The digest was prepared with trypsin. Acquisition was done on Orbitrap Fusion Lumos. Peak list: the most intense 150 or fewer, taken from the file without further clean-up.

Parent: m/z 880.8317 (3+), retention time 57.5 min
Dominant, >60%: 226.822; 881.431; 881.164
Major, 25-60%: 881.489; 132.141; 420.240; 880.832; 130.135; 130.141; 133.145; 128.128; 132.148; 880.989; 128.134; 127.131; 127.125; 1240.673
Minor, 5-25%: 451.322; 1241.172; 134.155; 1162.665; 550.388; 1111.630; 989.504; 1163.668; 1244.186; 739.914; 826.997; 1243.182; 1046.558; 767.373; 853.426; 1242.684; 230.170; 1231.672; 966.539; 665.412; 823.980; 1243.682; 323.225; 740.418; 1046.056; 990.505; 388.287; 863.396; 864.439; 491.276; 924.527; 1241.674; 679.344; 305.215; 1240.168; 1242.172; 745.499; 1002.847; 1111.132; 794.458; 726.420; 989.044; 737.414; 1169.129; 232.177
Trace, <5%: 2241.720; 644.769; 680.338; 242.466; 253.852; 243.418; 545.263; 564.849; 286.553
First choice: [+304.2071]-N[+0.9840]AVFHDGK[+304.2071]PVTAEDVK[+304.2071] (prob. 99%)
Molecular formula: C100[13C]21H193N23[15N]6O35
Monoisotopic mass: 2639.4741 Da
Bonds covered: 10 of 15
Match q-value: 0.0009
Taxon: Bdellovibrio bacteriovorus
Precursor neutral mass: 2639.473 Da
Stretches of unproven order: V3-F4, H5-D6, G7-K8, P9-V10, T11-A12
Ions assigned: tag reporter (127.125), tag reporter (127.131), tag reporter (128.128), tag reporter (128.134), tag reporter (130.135), tag reporter (130.141), tag reporter (132.141), tag reporter (132.148), tag reporter (133.145), tag reporter (134.155), whole tag (305.215), b(1) (420.240), y(1) (451.322), b(2) (491.276), y(2) (550.388), y(3) (665.412), b(4) (737.414), b(8)++ (739.914), b(8)++ isotope (740.418), y(4) (794.458), prec+++ (880.832), prec+++ isotope (881.164), y(6) (966.539), b(6) (989.504), b(6) isotope (990.505), b(14)++ (1046.056), b(14)++ isotope (1046.558), y(15)++ (1111.132), y(8) (1162.665), y(8) isotope (1163.668)